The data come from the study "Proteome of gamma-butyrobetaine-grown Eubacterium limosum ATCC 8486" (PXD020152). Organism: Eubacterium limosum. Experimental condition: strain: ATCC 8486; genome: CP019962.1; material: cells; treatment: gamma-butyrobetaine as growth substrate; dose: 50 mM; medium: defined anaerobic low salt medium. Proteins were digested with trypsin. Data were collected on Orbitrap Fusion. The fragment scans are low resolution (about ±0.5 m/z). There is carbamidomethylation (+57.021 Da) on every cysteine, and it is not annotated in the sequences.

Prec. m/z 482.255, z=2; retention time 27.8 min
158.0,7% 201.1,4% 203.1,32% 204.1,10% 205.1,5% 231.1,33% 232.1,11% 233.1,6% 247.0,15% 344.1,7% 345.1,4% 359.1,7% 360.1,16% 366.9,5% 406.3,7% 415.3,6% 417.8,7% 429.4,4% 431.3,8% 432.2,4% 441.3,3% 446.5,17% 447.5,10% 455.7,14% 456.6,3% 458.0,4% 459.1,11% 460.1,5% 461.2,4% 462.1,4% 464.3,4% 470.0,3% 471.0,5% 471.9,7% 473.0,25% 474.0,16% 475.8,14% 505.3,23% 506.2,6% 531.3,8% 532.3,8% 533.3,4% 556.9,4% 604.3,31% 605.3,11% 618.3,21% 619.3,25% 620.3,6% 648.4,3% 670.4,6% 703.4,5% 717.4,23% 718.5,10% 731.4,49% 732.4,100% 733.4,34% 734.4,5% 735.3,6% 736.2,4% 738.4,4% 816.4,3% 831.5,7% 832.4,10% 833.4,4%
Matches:
1. MN[Deamidated]IVVCVK	0.98
Modified residues: deamidation on N2
Elemental formula: C41H74N10O12S2
Backbone bonds with an ion: 5 of 7
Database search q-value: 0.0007
Observed mass: 962.495 Da
Fragment ions: 604.3 y5, 505.3 y4, 717.4 y6, 360.1 b3, 247.0 b2, 459.1 b4, 605.3 y5 iso1, 832.4 y7, 718.5 y6 iso1, 406.3 y3, 506.2 y4 iso1, 460.1 b4 iso1, 833.4 y7 iso1, 441.3 b4-H2O